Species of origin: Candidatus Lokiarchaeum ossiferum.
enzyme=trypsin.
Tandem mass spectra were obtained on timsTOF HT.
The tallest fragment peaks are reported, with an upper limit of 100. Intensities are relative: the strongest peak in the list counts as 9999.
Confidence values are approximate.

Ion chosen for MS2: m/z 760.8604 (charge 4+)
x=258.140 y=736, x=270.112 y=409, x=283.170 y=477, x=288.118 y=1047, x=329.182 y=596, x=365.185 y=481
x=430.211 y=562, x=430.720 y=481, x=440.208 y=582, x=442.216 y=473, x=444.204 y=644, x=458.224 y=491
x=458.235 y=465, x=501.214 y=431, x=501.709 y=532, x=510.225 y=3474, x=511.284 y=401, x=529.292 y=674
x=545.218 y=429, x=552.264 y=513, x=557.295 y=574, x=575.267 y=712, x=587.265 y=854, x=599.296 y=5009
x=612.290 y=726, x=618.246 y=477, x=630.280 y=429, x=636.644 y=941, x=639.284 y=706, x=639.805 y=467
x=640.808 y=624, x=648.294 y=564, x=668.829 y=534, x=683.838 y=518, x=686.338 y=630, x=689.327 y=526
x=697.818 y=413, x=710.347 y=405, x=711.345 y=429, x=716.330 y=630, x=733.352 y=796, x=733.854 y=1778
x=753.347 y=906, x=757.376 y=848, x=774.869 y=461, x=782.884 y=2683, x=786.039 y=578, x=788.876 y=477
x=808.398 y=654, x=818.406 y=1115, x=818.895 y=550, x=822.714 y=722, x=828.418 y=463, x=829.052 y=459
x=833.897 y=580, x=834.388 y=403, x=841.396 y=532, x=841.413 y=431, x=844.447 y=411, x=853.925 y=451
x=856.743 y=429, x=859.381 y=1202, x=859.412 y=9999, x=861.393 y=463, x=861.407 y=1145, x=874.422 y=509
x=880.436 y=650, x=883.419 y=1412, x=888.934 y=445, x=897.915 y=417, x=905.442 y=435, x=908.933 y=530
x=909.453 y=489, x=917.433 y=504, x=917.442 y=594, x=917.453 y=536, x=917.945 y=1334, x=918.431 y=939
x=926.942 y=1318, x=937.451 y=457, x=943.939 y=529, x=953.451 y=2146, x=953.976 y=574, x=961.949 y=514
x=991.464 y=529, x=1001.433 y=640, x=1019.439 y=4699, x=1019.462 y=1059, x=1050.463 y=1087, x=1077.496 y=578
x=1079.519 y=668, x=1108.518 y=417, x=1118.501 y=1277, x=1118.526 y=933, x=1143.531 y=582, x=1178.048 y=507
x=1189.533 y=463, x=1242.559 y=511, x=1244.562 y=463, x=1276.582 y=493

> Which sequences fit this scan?
LGSAEVEAAINSHDAVAESAVC[+57.0215]PYPHSMK
Estimated confidence: confident

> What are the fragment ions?
365.185 [y3] | 599.296 [y5] | 859.412 [y7] | 430.211 [y7²⁺] | 1019.439 [y8] | 510.225 [y8²⁺] | 1118.501 [y9] | 1189.533 [y10] | 1276.582 [y11] | 1050.463 [y19²⁺] | 1178.048 [y22²⁺] | 1242.559 [y23²⁺] | 258.140 [b3] | 329.182 [b4] | 458.224 [b5] | 557.295 [b6] | 686.338 [b7] | 757.376 [b8] | 828.418 [b9] | 697.818 [b14²⁺] | 733.352 [b15²⁺] | 782.884 [b16²⁺] | 818.406 [b17²⁺] | 961.949 [b20²⁺] | 841.396 [y7-H2O] | 1001.433 [y8-H2O] | 501.214 [y8-H2O²⁺] | 501.709 [y8-NH3²⁺] | 630.280 [y11-NH3²⁺] | 440.208 [b5-H2O] | 689.327 [b14-NH3²⁺] | 874.422 [b18-NH3²⁺] | 917.433 [b19-H2O²⁺] | 953.451 [b20-NH3²⁺] | 288.118 [internal SAE]

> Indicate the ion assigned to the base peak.
You are looking at y7 at m/z 859.412, which corresponds to the last 7 residues (PYPHSMK), charge 1+.

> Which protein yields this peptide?
Acetate--CoA ligase (NEF87_005086, A0ABY6HZQ2), residues 548 to 576.

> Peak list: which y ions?
y3, y5, y7, y8, y9, y10, y11, y19, y22 and y23.

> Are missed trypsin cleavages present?
The peptide contains none.